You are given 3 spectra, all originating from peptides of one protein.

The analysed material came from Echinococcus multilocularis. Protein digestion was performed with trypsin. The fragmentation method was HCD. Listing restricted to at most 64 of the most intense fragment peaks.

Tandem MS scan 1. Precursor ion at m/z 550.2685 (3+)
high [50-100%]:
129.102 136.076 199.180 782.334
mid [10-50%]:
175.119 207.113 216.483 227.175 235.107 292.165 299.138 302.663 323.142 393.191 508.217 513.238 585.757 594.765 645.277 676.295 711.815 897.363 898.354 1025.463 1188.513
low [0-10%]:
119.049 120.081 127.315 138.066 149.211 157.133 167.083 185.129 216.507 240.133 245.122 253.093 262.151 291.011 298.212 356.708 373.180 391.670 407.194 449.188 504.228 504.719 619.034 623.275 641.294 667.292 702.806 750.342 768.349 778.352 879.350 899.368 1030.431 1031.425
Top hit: IIAYYKDHHDMSR [confident, 99%]
Annotation: 199.180 a2, 136.076 imm(Y), 782.334 y6, 897.363 y7, 393.191 y3, 711.815 y11++, 594.765 y9++, 207.113 int. AY-CO, 645.277 y5, 227.175 b2, 175.119 y1, 508.217 y4, 1025.463 y8, 235.107 int. AY, 676.295 y10++, 513.238 y8++, 292.165 int. YK, 1188.513 y9, 323.142 y5++, 585.757 y9-H2O++, 391.670 y6++, 702.806 y11-H2O++, 262.151 y2, 298.212 b3, 504.228 y8-H2O++, 407.194 int. YKD, 667.292 y10-H2O++, 157.133 int. IA-CO, 185.129 int. IA, 768.349 y12++, 245.122 y2-NH3, 253.093 int. DH, 879.350 y7-H2O, 504.719 y8-NH3++, 449.188 y7++

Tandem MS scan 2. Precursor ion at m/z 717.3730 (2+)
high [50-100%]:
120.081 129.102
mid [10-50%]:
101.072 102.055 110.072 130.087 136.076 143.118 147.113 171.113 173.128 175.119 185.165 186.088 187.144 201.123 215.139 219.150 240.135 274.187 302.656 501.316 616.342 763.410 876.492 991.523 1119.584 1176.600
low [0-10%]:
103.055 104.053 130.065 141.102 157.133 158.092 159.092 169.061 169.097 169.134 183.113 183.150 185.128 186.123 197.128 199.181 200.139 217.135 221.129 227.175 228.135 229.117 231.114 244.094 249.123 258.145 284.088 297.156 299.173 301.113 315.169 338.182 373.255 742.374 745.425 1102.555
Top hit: GSLGQDLFDQVVR [confident, 99%]
Annotation: 120.081 imm(F), 763.410 y6, 991.523 y8, 175.119 y1, 501.316 y4, 876.492 y7, 1176.600 y10, 616.342 y5, 240.135 b3-H2O, 143.118 int. LG-CO, 201.123 int. SL, 101.072 imm(Q), 186.088 int. GQ, 274.187 y2, 173.128 int. SL-CO, 171.113 int. LG, 1119.584 y9, 301.113 int. GQD, 229.117 int. DL, 315.169 b4, 299.173 int. LGQ, 244.094 int. QD, 1102.555 y9-NH3, 258.145 b3, 373.255 y3, 183.113 int. SL-H2O, 200.139 int. QV-CO, 228.135 int. QV, 297.156 b4-H2O, 158.092 y1-NH3

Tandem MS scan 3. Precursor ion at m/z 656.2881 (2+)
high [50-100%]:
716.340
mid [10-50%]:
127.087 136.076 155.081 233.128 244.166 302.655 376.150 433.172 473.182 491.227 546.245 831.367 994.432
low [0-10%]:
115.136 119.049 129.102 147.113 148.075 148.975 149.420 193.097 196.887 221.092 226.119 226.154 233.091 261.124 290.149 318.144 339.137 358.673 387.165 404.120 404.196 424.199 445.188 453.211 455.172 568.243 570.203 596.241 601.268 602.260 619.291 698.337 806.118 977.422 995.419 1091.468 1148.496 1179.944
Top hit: YGPYDPQSC(cam)PK [confident, 99%]
Annotation: 716.340 y6, 233.128 int. PY-CO, 136.076 imm(Y), 831.367 y7, 376.150 int. PYD, 546.245 y9++, 994.432 y8, 155.081 int. GP, 244.166 y2, 491.227 y4, 433.172 int. GPYD, 127.087 int. GP-CO, 473.182 int. PQSC(cam), 261.124 int. PY, 226.119 int. PQ, 318.144 b3, 404.196 y3, 290.149 a3, 221.092 b2, 358.673 y6++, 193.097 a2, 1148.496 y10, 226.154 y2-H2O, 698.337 y6-H2O, 596.241 b5, 602.260 y5-NH3, 147.113 y1, 619.291 y5, 129.102 y1-H2O, 601.268 y5-H2O, 568.243 a5, 387.165 y3-NH3

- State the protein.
  Antigen II/3 (elp, Q05768).

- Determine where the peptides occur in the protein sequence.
  GSLGQDLFDQVVR (28-40), YGPYDPQSCPK (139-149), IIAYYKDHHDMSR (174-186).

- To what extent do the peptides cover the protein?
  37 of 559 amino acid residues (7%).